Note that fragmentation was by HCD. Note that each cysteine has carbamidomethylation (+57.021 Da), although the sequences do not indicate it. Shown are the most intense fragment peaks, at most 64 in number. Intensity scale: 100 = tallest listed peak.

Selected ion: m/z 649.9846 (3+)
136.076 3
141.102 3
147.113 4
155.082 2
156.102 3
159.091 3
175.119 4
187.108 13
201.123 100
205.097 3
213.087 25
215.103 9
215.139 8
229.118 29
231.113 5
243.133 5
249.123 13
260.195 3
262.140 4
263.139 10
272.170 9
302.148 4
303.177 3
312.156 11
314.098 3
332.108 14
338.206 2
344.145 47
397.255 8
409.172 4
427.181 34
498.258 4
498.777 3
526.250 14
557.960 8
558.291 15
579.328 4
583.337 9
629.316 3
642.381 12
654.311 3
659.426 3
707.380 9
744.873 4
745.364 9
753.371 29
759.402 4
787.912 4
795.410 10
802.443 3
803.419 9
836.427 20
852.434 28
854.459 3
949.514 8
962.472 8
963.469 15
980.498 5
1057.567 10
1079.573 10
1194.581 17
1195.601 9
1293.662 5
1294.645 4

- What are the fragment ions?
  y1 = 147.113; y2 = 260.195; y3 = 397.255; y4 = 583.337; y6 = 795.410; y7 = 852.434; y8 = 980.498; y9 = 1079.573; y10 = 1194.581; y11 = 1293.662; y13(2+) = 753.371; b2 = 229.118; b3 = 344.145; y8-H2O = 962.472; y8-NH3 = 963.469; y13-NH3(2+) = 744.873; a2 = 201.123; internal-GP = 155.082; internal-DV-CO = 187.108; internal-PD = 213.087; internal-DV = 215.103; internal-DVP = 312.156; internal-DVPD = 427.181; internal-PDVDV = 526.250; internal-PDVDVQ = 654.311; imm. W = 159.091

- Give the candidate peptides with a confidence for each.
  #1 DIDVPDVDVQGPDWHLK (near certain)

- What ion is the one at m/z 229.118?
  m/z 229.118 is assigned as b2, that is, the first 2 residues (DI), charge 1+.

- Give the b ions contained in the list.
  b2 and b3.

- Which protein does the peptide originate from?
  Neuroblast differentiation-associated protein AHNAK (AHNAK, Q09666), residues 4171 to 4187.

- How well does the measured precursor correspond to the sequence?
  A theoretical m/z of 649.9864 puts the error at -2.8 ppm.